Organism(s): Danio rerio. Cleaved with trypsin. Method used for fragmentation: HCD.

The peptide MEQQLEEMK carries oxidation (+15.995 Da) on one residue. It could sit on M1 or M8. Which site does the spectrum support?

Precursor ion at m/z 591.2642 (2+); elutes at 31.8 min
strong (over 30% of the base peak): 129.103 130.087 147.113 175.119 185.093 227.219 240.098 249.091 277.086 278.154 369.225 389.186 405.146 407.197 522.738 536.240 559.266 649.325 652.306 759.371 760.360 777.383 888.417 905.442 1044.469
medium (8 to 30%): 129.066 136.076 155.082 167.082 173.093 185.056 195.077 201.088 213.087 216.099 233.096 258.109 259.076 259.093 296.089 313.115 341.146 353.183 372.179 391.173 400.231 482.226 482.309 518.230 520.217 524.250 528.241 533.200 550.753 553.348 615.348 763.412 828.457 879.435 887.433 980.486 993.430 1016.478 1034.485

The site is M1: M[Oxidation]EQQLEEMK. A fit to y2 at 278.154, y4 at 536.240 and y5 at 649.325 is obtained with M1 and not with M8.

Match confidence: very strong, 99%
Fragment assignments: y1 147.113, y2 278.154, a2 249.091, y5 649.325, y4 536.240, y1-H2O 129.103, y7-NH3 888.417, y6 777.383, y7 905.442, y1-NH3 130.087, y6-NH3 760.360, b2 277.086, internal EQ-H2O 240.098, y3 407.197, y3-H2O 389.186, b3 405.146, y6-H2O 759.371, parent-CH4SO 2+ 559.266, b3-CH4SO 341.146, y8 1034.485, b2-H2O 259.076, y4-H2O 518.230, b2-CH4SO 213.087, y7-H2O 887.433, internal EQ 258.109, internal LEE 372.179, b4 533.200, internal EE 259.093, y8-H2O 1016.478